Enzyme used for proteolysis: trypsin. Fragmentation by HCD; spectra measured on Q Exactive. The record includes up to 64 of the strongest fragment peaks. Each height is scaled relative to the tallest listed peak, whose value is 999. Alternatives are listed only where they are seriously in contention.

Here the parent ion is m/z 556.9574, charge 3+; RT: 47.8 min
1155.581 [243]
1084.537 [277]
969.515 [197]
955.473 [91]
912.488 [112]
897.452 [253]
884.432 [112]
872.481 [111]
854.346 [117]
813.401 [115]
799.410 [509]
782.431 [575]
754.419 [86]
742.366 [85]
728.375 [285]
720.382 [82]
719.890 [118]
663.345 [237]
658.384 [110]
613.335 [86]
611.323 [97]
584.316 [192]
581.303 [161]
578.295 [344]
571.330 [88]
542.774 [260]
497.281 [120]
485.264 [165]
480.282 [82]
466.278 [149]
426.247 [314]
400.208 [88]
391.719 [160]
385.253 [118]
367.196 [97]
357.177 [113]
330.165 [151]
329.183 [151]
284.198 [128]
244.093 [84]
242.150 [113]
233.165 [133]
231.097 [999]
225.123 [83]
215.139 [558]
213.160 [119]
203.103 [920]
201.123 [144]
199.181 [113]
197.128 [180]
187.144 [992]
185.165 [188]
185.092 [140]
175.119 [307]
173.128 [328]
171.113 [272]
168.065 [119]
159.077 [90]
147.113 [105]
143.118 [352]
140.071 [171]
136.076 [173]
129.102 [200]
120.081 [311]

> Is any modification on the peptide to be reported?
Yes, this peptide has deamidation on N7.

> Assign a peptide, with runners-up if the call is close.
TEIGIAN(deam)GIAFDYKR (very strong, 99%)

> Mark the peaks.
120.081 = imm F | 136.076 = imm Y | 143.118 = int(IG-CO) | 171.113 = int(IG) | 175.119 = y1 | 203.103 = a2 | 231.097 = b2 | 242.150 = int(GIA) | 244.093 = int(AN(deam)G) | 284.198 = int(IGI) | 357.177 = int(GIAN(deam)) | 400.208 = y6^2 | 466.278 = y3 | 485.264 = y8^2 | 542.774 = y9^2 | 578.295 = y10^2 | 581.303 = y4 | 663.345 = y12^2 | 719.890 = y13^2 | 728.375 = y5 | 799.410 = y6 | 912.488 = y7 | 969.515 = y8 | 1084.537 = y9 | 1155.581 = y10

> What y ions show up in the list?
y1, y3, y4, y5, y6, y7, y8, y9, y10, y12 and y13.